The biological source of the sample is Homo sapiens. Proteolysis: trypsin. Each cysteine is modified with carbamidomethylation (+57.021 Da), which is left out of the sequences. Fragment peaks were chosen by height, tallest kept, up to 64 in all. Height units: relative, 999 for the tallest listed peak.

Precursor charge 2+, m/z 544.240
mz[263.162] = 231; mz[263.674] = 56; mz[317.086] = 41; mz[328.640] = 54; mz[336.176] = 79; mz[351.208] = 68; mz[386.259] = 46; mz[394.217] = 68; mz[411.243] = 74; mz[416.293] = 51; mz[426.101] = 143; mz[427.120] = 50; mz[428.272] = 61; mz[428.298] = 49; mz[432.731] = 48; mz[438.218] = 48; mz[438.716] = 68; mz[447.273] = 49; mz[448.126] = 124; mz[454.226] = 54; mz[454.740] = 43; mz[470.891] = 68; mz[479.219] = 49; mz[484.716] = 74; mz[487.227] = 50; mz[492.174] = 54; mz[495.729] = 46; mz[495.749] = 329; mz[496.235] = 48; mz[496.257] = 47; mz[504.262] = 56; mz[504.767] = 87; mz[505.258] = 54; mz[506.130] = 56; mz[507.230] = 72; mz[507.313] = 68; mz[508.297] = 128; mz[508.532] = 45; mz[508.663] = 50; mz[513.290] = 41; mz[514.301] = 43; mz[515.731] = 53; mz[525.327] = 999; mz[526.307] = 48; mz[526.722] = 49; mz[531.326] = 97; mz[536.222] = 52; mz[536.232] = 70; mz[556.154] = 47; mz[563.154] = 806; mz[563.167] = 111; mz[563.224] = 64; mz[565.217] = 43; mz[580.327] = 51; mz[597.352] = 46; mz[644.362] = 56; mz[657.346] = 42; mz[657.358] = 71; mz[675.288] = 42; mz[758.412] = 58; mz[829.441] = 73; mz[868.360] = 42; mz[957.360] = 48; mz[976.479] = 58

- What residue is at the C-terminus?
  R = arginine.

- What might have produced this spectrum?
  GFY[Phospho]DPPRR, probability 98%

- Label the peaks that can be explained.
  263.162 is y4(2+), 411.243 is y3-NH3, 428.272 is y3, 448.126 is b3, 506.130 is int FY[Phospho]D, 507.313 is y4-H2O, 508.297 is y4-NH3, 515.731 is y7(2+), 525.327 is y4, 563.154 is b4

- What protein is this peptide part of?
  Heterogeneous nuclear ribonucleoprotein H3 (HNRNPH3, P31942), residues 98 to 105.